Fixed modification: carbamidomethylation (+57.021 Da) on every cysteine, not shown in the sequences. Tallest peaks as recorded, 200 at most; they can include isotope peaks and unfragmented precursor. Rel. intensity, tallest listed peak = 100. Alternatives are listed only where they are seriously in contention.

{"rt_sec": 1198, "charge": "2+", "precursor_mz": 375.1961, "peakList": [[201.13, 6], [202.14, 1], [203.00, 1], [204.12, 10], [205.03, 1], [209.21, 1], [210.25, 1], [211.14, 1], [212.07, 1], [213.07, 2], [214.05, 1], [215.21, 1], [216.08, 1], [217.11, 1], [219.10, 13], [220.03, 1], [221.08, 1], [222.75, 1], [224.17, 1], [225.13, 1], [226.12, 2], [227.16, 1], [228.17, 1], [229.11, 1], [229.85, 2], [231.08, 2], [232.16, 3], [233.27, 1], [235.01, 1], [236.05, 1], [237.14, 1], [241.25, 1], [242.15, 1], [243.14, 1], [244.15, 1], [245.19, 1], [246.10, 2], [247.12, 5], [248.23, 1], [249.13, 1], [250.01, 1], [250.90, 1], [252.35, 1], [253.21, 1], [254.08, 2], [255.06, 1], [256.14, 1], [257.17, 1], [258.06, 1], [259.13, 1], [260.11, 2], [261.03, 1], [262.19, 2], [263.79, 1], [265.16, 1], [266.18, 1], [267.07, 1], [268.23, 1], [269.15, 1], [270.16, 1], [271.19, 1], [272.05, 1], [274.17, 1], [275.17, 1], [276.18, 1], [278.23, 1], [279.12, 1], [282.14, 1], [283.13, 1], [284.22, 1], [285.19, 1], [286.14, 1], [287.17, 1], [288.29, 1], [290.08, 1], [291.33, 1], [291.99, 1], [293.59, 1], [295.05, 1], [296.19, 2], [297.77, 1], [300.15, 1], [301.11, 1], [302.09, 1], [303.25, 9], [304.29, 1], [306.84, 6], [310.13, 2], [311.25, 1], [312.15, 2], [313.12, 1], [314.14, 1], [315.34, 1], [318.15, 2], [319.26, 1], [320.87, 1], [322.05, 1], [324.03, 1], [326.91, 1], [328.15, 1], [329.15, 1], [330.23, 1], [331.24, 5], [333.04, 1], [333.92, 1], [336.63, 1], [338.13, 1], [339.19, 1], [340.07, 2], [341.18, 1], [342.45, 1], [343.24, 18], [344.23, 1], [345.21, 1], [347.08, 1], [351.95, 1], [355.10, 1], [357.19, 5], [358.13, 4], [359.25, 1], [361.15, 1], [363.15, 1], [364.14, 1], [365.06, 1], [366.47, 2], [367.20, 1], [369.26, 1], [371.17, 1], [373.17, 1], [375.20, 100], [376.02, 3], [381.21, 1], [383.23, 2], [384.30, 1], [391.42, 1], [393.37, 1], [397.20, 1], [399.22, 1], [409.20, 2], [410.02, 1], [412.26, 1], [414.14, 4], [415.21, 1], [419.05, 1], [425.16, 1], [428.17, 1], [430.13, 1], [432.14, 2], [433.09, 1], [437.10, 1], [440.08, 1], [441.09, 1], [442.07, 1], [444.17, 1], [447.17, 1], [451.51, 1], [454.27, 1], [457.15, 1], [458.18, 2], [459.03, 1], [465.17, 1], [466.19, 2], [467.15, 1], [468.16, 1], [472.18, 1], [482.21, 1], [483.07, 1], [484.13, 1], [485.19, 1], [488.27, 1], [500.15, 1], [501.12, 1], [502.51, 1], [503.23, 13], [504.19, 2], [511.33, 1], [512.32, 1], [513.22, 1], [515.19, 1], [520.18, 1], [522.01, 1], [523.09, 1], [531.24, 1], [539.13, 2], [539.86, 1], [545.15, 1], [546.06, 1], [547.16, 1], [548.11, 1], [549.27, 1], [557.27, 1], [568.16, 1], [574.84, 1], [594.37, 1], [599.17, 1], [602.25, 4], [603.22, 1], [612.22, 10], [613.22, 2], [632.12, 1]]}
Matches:
1. M[+15.9949]VAEVGK: 95%
Modified residues: oxidation on M1
Elemental formula: C31H56N8O11S
Mass error: -1.7 ppm
Share of listed intensity explained: 18%
Bond coverage: 5 of 6
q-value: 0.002
Protein match: Aerobic glycerol-3-phosphate dehydrogenase (glpD, P18158)
Protein's organism: Bacillus subtilis
Order taken from the database: G6-K7
Interpreted peaks:
y2 204.12
a2 219.10
b2 247.12
b3-H2O 300.15
y3 303.25
b3 318.15
p-H2O(2+) 366.47
y4 432.14
y4 iso1 433.09
y5 503.23
y5 iso1 504.19
y6 602.25
y6 iso1 603.22

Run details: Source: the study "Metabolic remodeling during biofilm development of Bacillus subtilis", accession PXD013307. Species sampled: Bacillus subtilis subsp. subtilis NCIB 3610 = ATCC 6051 = DSM 10. Experimental condition: strain: NCIB 3610; material: pellicle biofilm cells; time: 28 h. The protease used was trypsin. Note that fragmentation was by HCD. Low-resolution MS/MS; allow 0.5 m/z on fragment masses.